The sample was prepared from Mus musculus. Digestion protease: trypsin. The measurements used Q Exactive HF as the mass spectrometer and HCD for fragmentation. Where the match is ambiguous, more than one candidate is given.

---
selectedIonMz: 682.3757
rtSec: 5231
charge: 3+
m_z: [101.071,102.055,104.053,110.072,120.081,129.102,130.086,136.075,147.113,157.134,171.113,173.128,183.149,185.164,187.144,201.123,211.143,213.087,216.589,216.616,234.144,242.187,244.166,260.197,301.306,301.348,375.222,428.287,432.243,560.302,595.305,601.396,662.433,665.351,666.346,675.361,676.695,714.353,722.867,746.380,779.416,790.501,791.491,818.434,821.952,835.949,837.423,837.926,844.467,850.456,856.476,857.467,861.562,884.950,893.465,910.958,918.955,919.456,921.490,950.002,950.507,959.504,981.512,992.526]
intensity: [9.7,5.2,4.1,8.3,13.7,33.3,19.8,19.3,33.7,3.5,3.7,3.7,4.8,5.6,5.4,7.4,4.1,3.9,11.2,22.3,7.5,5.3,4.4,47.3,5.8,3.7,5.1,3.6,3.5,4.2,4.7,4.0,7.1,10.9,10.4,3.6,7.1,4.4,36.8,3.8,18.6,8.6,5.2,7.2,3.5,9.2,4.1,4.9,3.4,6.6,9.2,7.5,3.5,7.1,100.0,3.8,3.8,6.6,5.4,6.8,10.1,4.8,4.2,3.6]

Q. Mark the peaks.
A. 147.11 is y1 +K | 260.20 is y2 +L | 375.22 is y3 +D | 601.40 is y5 +IL | 675.36 is b5 | 746.38 is b6 +A | 665.35 is b11++ | 722.87 is b12++ +D | 779.42 is b13++ +I | 835.95 is b14++ +L | 893.47 is b15++ +D | 950.00 is b16++ +L | 129.10 is y1-H2O | 130.09 is y1-NH3 | 242.19 is y2-H2O | 714.35 is b12-NH3++ | 884.95 is b15-NH3++ | 676.70 is prec-NH3+++ | 101.07 is immonium Q | 136.08 is immonium Y | 950.51 is b16++ isotope

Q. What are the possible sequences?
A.
1. NRLYQAIQRADDILDLK | 0.99

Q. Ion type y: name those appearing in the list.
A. y1, y2, y3 and y5.

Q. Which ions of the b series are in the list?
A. b5, b6, b11, b12, b13, b14, b15 and b16.

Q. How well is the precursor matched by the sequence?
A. m/z (calc) = 682.3761; error = -0.6 ppm.